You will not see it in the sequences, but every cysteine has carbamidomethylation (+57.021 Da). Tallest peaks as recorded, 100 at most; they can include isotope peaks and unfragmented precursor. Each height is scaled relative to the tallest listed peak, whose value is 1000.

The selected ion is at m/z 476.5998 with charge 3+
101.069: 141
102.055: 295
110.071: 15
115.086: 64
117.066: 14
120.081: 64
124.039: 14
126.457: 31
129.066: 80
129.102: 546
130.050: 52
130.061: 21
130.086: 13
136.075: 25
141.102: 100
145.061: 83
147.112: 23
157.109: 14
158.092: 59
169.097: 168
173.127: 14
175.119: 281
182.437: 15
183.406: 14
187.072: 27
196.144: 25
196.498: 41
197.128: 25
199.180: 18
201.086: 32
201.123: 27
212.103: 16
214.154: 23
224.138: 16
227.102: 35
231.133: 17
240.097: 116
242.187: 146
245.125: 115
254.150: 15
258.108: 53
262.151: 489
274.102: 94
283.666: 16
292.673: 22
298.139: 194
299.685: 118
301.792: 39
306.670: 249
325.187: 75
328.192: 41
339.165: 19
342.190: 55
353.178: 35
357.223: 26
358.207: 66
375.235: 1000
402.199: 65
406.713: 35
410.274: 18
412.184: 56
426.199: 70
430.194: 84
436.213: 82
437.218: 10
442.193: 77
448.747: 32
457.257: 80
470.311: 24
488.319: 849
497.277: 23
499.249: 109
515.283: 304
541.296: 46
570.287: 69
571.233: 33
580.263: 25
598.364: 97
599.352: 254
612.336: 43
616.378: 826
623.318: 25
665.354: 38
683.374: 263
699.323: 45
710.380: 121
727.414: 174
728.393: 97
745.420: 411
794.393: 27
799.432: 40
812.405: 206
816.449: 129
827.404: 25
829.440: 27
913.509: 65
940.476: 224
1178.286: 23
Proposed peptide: LKSGEPAEQILSR (90%) or KLSGEPAEQILSR (5%)
These differ by one swap of neighbours.
Molecular formula: C61H106N18O21
Share of listed intensity explained: 79%
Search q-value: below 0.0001
Source protein: leucine--tRNA ligase (SMACR_08166, A0A8S8ZKG9)
Position in protein: 1043-1055
Measured neutral mass: 1426.778 Da
Explained peaks (best match): 101.069: imm(Q); 102.055: imm(E); 117.066: internal SG-28; 141.102: internal PA-28; 145.061: internal SG; 157.109: y_1-18; 158.092: y_1-17; 169.097: internal PA; 173.127: internal LS-28; 175.119: y_1; 187.072: internal GE; 201.086: internal AE; 201.123: internal LS; 227.102: internal EP; 240.097: internal EQ-18; 242.187: b_2; 245.125: y_2-17; 258.108: internal EQ; 262.151: y_2; 274.102: internal SGE; 298.139: internal EPA; 299.685: y_5-18^2; 306.670: b_6^2; 342.190: b_7^2; 357.223: y_3-18; 358.207: y_3-17; 375.235: y_3; 402.199: internal KSGE; 406.713: b_8^2; 426.199: internal PAEQ; 448.747: y_8-17^2; 457.257: y_8^2; 470.311: y_4-18; 488.319: y_4; 497.277: b_5-18; 515.283: b_5; 598.364: y_5-18; 599.352: y_5-17; 612.336: b_6; 616.378: y_5; 665.354: b_7-18; 683.374: b_7; 727.414: y_6-18; 728.393: y_6-17; 745.420: y_6; 794.393: b_8-18; 799.432: y_7-17; 812.405: b_8; 816.449: y_7; 913.509: y_8; 940.476: b_9

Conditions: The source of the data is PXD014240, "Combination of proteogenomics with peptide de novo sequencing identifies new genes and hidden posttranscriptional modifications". Material from Sordaria macrospora was analysed. Recorded for this sample: strain: R19027 (wild type); genotype: wild type; genome: PRJNA391581; material: mycelium; time: 7 days; medium: BMM liquid medium; method: trypsin digestion, pH 8. The digestion used trypsin.